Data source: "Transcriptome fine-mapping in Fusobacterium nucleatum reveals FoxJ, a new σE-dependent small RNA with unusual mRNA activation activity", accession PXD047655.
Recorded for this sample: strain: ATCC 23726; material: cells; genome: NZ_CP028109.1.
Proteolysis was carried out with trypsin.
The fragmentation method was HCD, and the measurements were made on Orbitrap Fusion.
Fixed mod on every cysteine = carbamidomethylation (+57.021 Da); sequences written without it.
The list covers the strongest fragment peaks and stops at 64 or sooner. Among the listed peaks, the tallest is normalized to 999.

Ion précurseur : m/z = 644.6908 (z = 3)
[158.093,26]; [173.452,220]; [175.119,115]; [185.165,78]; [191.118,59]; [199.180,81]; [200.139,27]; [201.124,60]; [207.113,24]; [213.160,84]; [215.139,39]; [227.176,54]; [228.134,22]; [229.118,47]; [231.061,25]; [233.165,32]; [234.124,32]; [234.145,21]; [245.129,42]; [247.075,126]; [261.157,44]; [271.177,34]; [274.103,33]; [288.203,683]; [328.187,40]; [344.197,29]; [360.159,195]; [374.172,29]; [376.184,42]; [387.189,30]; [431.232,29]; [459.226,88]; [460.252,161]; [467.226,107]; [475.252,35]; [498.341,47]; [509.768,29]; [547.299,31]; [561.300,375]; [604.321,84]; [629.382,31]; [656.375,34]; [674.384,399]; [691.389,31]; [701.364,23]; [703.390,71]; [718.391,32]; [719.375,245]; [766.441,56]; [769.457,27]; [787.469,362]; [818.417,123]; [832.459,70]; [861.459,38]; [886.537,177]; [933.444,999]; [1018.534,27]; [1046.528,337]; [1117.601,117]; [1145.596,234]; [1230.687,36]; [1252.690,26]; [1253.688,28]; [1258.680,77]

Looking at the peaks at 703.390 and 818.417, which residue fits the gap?
The gap equals 115.027 and corresponds to aspartate (D), which has a residue mass of 115.027.

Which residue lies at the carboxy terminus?
Arginine (R)

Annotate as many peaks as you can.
{"y(1)": 175.119, "y(2)": 288.203, "y(4)": 460.252, "y(5)": 561.300, "y(6)": 674.384, "y(7)": 787.469, "y(8)": 886.537, "b(4)": 547.299, "b(5)": 604.321, "b(6)": 703.390, "b(7)": 818.417, "b(8)": 933.444, "b(8)++": 467.226, "b(9)": 1046.528, "b(10)": 1145.596, "b(11)": 1258.680, "y(1)-NH3": 158.093, "y(2)-NH3": 271.177, "y(6)-H2O": 656.375, "y(7)-H2O": 769.457, "a(9)": 1018.534, "a(10)": 1117.601, "a(11)": 1230.687, "int(IV-CO)": 185.165, "int(LL-CO)": 199.180, "int(DI-CO)": 201.124, "int(IV)": 213.160, "int(LT)": 215.139, "int(LL)": 227.176, "int(DI)": 229.118, "int(DD)": 231.061, "int(TGD)": 274.103, "int(DIV)": 328.187, "int(LTGD)": 387.189}

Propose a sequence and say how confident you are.
1) LRNYGVDDIVLLTGDLR	0.99

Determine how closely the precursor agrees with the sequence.
The calculated m/z comes out at 644.6898, for an error of +1.5 ppm.

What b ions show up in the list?
b4, b5, b6, b7, b8, b9, b10 and b11.

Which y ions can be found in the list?
y1, y2, y4, y5, y6, y7 and y8.